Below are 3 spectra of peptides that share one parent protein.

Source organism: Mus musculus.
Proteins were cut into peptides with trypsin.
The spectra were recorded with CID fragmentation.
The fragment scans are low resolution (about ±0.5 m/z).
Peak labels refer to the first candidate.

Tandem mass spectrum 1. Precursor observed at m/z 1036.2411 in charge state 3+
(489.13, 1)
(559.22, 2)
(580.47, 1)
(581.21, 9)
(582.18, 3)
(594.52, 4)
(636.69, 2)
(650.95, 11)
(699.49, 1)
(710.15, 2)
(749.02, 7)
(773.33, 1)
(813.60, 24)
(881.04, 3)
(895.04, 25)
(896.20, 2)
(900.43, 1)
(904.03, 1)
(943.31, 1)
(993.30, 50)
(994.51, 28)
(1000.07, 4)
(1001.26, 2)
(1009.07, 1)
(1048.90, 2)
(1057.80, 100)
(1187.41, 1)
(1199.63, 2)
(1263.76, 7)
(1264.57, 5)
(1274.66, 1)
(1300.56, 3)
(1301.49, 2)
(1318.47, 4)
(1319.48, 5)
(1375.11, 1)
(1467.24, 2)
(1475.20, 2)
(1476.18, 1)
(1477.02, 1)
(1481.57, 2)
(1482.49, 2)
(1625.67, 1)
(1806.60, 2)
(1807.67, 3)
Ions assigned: 581.21 is y5+, 993.30 is y9+, 1318.47 is y12+ +PLD, 1481.57 is y13+ +Y, 559.22 is b3+ +(tmt)-EAE, 1300.56 is b8+, 749.02 is b10++ +PV, 813.60 is b11++ +E, 895.04 is b12++ +Y, 1000.07 is b14++ +PL, 1057.80 is b15++ +D, 1263.76 is b19++, 650.95 is b8++ or y12-H2O++, 582.18 is y5+ isotope, 1482.49 is y13+ isotope
Leading candidate: (tmt)-EAELTGK(tmt)LPVEYPLDPGEEPPIVR (secure, 99%)

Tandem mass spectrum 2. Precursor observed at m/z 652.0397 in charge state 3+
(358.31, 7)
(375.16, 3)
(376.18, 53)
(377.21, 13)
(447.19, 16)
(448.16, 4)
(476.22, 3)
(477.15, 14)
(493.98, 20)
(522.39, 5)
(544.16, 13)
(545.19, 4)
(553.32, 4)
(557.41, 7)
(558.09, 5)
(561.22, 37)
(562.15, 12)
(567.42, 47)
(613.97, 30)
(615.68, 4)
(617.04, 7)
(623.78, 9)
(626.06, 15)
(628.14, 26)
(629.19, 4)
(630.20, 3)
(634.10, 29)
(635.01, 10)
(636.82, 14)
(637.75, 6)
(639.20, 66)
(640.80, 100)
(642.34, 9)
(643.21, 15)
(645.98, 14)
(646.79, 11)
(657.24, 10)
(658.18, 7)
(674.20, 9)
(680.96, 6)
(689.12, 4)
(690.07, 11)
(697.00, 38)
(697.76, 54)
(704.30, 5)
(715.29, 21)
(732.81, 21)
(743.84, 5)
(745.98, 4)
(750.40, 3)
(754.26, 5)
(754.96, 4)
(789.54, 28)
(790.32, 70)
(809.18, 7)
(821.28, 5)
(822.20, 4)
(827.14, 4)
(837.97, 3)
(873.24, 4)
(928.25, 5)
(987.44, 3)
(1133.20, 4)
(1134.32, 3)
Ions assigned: 376.18 is y1+ +K(tmt), 447.19 is y2+ +A, 561.22 is y3+ +N, 674.20 is y4+ +L, 821.28 is y5+ +F, 873.24 is b6+, 493.98 is b7++ +L, 567.42 is b8++ +F, 640.80 is b9++ +F, 697.76 is b10++ +L, 754.26 is b11++ +N, 790.32 is b12++ +A, 544.16 is y3-NH3+, 657.24 is y4-NH3+, 645.98 is prec-H2O+++, 377.21 is y1+ isotope, 448.16 is y2+ isotope, 545.19 is y3-NH3+ isotope, 562.15 is y3+ isotope
Leading candidate: (tmt)-DNATIELFFLNAK(tmt) (secure, 99%)

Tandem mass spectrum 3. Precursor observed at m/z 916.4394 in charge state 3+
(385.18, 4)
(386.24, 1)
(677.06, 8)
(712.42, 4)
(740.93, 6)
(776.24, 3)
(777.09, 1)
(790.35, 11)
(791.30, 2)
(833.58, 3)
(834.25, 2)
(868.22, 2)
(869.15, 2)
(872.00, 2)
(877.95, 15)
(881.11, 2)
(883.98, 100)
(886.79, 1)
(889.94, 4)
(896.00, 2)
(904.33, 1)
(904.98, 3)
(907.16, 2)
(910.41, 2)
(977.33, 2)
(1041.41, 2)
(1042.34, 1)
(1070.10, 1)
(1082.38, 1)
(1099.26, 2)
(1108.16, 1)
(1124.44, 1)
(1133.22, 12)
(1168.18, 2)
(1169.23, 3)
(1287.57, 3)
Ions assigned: 385.18 is y3+ +PIR, 907.16 is y7+, 1168.18 is y10+ +SSS, 677.06 is b10++, 712.42 is b11++ +A, 740.93 is b12++ +G, 790.35 is b13++ +V, 833.58 is b14++ +S, 1287.57 is b22++, 776.24 is y6-H2O+, 1169.23 is y11-H3PO4+, 1133.22 is b20-H3PO4++, 883.98 is prec-H3PO4+++, 386.24 is y3+ isotope, 777.09 is y6-H2O+ isotope
Leading candidate: (tmt)-RFPSTGSC(cam)TEAGVSSSLQNS(ph)PIR (probable, 95%)

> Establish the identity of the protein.
FERM domain-containing protein 4A (Frmd4a, Q8BIE6).

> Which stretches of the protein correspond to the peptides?
DNATIELFFLNAK (96-108), EAELTGKLPVEYPLDPGEEPPIVR (401-424), RFPSTGSCTEAGVSSSLQNSPIR (623-645).

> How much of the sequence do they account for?
A total of 60 of 1020 residues (6%).